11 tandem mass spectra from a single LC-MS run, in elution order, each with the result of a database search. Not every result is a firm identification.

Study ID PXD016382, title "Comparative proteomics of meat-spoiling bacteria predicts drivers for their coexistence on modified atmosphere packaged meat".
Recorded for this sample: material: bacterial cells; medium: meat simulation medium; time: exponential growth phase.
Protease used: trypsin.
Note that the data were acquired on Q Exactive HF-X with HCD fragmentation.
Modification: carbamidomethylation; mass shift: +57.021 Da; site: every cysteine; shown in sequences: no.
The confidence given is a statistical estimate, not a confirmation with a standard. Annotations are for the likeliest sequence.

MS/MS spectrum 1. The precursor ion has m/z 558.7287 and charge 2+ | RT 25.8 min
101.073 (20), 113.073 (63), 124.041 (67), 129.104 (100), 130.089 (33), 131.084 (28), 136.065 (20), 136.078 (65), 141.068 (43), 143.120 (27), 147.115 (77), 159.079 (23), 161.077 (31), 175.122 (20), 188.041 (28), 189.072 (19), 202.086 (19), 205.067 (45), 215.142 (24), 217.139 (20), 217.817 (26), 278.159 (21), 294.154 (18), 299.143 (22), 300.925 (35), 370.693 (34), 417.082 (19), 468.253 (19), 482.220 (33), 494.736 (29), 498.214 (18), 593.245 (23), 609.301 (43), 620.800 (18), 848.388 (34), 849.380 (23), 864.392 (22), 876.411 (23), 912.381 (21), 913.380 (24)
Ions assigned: y1-NH3 = 130.089; y1 = 147.115; b2 = 205.067; y5-NH3 = 593.245; y8 = 912.381; y8 M+1 = 913.380
Possible identities:
1) GM(ox)GNMQGM(ox)MK - 0.20
2) GM(ox)GNMQGMM(ox)K - 0.20
3) GM(ox)GNM(ox)QGMMK - 0.15

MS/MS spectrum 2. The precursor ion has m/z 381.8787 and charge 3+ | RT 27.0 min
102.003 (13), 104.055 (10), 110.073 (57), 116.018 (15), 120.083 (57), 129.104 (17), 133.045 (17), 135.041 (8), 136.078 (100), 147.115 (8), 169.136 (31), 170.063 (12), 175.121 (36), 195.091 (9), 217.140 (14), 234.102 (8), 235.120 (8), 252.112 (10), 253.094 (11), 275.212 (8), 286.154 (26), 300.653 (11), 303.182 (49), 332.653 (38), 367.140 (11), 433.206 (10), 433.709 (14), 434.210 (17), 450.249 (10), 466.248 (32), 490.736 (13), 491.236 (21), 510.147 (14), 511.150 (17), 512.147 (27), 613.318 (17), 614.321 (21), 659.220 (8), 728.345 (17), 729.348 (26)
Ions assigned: imm. M = 104.055; imm. H = 110.073; y1 = 147.115; a2 = 217.140; y2 = 275.212; y8++ = 450.249; b9-NH3++ = 490.736
Possible identities:
1) LMAAMVHDKK - 0.90

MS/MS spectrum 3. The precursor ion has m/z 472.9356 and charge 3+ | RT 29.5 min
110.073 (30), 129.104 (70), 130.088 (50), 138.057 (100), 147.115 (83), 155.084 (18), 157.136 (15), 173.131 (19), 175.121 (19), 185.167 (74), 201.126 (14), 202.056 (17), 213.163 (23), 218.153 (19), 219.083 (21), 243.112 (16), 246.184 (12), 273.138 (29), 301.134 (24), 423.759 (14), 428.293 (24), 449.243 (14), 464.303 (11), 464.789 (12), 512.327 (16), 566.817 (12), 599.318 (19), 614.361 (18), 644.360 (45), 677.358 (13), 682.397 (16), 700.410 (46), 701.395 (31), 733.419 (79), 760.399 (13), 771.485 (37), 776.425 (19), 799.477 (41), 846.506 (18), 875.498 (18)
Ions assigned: imm. H = 110.073; a2 = 173.131; y1 = 175.121; b2 = 201.126; y3 = 449.243; y5 = 677.358; y6 = 776.425; y7 = 875.498
Possible identities:
1) VTNQVVVIDHHR - 0.90

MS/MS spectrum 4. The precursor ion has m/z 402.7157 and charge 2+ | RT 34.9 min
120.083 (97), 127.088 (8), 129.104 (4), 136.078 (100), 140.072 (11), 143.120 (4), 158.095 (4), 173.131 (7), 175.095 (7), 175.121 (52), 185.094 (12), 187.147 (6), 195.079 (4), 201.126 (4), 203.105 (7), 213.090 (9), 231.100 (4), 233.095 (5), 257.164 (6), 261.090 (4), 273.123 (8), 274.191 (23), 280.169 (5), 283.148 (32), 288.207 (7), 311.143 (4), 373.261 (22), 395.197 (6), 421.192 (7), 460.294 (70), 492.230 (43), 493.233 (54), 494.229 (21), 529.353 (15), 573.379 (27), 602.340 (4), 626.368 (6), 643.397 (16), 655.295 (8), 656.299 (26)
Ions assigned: y1-H2O = 129.104; y5 = 602.340
Possible identities:
1) AMMLNPK - 0.60

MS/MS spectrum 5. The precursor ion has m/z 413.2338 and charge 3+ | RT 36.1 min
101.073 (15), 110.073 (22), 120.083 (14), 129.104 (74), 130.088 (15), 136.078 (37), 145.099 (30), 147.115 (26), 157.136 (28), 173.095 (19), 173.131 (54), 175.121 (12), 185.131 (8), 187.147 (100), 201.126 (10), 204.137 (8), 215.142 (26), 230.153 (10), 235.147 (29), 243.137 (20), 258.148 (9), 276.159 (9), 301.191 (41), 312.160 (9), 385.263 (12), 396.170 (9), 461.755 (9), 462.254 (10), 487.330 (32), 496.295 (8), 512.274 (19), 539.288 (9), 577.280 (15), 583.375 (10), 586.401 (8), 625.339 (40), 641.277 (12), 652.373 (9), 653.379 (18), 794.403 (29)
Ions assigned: imm. F = 120.083; y1-H2O = 129.104; y1-NH3 = 130.088; y1 = 147.115; a2 = 187.147; b2 = 215.142; y2-H2O = 258.148; y2 = 276.159; y7++ = 461.755; y7++ M+1 = 462.254; y8++ = 512.274; y6 = 794.403
Possible identities:
1) TITKEEFLEK - 0.99

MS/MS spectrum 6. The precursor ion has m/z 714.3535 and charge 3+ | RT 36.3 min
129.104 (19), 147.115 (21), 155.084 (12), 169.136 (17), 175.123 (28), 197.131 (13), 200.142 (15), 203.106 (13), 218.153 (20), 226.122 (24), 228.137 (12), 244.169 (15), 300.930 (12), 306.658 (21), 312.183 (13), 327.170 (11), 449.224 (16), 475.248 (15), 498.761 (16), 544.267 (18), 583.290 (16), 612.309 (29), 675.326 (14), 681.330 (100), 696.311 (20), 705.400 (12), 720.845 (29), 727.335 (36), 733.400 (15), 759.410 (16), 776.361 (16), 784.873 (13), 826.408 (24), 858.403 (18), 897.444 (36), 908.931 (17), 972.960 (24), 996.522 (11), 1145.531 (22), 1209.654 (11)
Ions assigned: int. PG = 155.084; a2 = 169.136; y1 = 175.123; b2 = 197.131; int. PGA = 226.122; y4++ = 306.658; y2 = 312.183; int. PGAT = 327.170; y7++ = 449.224; y3 = 475.248; y8++ = 498.761; y4 = 612.309; y19+++ = 681.330; y13++ = 720.845; y5 = 727.335; y14-NH3++ = 776.361; y14++ = 784.873; y6 = 826.408; y15++ = 858.403; y7 = 897.444; y16++ = 908.931; y18++ = 972.960; y8 = 996.522; b12 = 1145.531
Possible identities:
1) VPGATFQGTNGDVAVDHYHR - 0.99

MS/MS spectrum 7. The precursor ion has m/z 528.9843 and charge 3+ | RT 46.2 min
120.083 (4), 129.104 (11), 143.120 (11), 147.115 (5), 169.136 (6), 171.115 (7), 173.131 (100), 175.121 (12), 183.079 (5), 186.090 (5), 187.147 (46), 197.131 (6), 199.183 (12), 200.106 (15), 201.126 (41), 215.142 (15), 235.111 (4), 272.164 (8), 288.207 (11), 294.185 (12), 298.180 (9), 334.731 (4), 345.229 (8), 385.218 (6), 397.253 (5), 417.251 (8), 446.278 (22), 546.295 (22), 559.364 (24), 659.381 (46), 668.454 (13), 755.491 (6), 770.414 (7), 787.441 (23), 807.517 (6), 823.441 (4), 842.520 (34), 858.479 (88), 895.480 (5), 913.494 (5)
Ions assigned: a2 = 143.120; b2 = 171.115; y1 = 175.121; y3 = 345.229; y4 = 446.278; y5 = 559.364; y7-H2O = 755.491; b9-H2O = 895.480; b9 = 913.494
Possible identities:
1) AVMKPVEGTILTVAR - 0.90

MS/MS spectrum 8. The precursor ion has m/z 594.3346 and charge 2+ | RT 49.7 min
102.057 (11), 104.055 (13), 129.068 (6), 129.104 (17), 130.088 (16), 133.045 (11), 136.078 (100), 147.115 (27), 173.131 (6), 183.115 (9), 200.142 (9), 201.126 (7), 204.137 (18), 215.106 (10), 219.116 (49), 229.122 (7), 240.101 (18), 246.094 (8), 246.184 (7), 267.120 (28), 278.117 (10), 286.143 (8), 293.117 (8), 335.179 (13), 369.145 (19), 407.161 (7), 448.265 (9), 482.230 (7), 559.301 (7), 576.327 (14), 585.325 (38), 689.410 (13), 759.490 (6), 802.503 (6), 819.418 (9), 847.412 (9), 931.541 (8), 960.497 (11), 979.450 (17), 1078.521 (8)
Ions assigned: imm. E = 102.057; imm. M = 104.055; y1-H2O = 129.104; y1-NH3 = 130.088; y1 = 147.115; y2 = 204.137; b2-NH3 = 240.101; y3 = 335.179; b3-NH3 = 369.145; y4 = 448.265; b4-NH3 = 482.230; y5-NH3 = 559.301; y5 = 576.327; prec-H2O++ = 585.325; y6 = 689.410; y7 = 802.503; y8 = 931.541
Possible identities:
1) QQELIQLMGK - 0.99

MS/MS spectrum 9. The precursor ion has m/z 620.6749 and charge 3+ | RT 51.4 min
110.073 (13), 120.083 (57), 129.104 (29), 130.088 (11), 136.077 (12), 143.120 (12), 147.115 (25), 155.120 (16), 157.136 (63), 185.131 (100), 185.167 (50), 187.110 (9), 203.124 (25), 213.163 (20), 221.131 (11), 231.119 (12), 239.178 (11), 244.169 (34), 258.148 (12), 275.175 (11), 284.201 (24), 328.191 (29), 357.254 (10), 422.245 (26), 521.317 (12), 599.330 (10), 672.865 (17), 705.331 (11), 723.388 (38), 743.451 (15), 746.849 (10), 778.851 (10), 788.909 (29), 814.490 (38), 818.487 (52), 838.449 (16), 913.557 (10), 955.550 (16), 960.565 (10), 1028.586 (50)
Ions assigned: imm. H = 110.073; imm. F = 120.083; y1-H2O = 129.104; y1-NH3 = 130.088; y1 = 147.115; a2 = 157.136; b2 = 185.131; int. VM-CO = 203.124; int. VM = 231.119; y2-NH3 = 258.148; y2 = 275.175; b3 = 284.201; y3 = 422.245; y4 = 521.317; y10++ = 599.330; y11++ = 672.865; y12++ = 723.388; y13++ = 788.909; y7 = 818.487; y14++ = 838.449; y8 = 955.550
Possible identities:
1) LAVMTFNQHPSIVFQK - 0.99
Looks chimeric with: LVDVAQDVIIR/2 at m/z 620.88, with b2 = 213.163; b3 = 328.191; y6 = 743.451; y7 = 814.490; y8 = 913.557; y9 = 1028.586

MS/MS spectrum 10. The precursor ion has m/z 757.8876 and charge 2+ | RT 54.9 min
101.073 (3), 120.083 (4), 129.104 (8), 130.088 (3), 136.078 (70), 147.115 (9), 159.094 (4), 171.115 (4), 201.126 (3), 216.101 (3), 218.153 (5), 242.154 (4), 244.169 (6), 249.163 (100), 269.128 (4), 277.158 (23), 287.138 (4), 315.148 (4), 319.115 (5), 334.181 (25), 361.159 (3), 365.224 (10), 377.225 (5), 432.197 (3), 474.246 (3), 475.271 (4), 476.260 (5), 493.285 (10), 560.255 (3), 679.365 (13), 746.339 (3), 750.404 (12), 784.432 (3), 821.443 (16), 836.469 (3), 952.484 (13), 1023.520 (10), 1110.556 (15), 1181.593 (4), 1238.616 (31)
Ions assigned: imm. Q = 101.073; imm. F = 120.083; y1-H2O = 129.104; y1-NH3 = 130.088; imm. Y = 136.078; y1 = 147.115; imm. W = 159.094; int. IG = 171.115; y2-NH3 = 201.126; int. GAS = 216.101; y2 = 218.153; int. IGA = 242.154; a2 = 249.163; b2 = 277.158; int. GASA = 287.138; int. WQ = 315.148; b3 = 334.181; int. ASAM = 361.159; y3 = 365.224; b5-H2O = 474.246; y4-H2O = 475.271; y4-NH3 = 476.260; y4 = 493.285; y5 = 679.365; y6 = 750.404; y7 = 821.443; y8 = 952.484; y9 = 1023.520; y10 = 1110.556; y11 = 1181.593; y12 = 1238.616
Possible identities:
1) YIGASAMAAWQFAK - 0.99

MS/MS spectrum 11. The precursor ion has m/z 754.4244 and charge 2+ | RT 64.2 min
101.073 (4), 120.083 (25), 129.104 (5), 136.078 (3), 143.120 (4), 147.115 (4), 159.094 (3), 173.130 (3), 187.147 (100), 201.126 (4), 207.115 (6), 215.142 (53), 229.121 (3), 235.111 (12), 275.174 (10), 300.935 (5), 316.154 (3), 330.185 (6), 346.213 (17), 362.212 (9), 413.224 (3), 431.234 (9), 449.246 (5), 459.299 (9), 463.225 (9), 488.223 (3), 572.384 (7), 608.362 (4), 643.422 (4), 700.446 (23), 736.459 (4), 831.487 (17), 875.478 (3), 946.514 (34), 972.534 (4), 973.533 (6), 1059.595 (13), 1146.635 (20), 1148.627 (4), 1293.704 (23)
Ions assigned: imm. F = 120.083; y1-H2O = 129.104; y1 = 147.115; a2 = 187.147; y2-NH3 = 201.126; int. FS-CO = 207.115; b2 = 215.142; int. LD = 229.121; int. FS = 235.111; y3 = 275.174; int. SLD = 316.154; y4 = 346.213; b3 = 362.212; b4-H2O = 431.234; b4 = 449.246; y5 = 459.299; int. FSLD = 463.225; y6 = 572.384; y7 = 643.422; y8 = 700.446; y9 = 831.487; y10 = 946.514; y11 = 1059.595; y12 = 1146.635; y13 = 1293.704
Possible identities:
1) TIFSLDMGALIAGAK - 0.99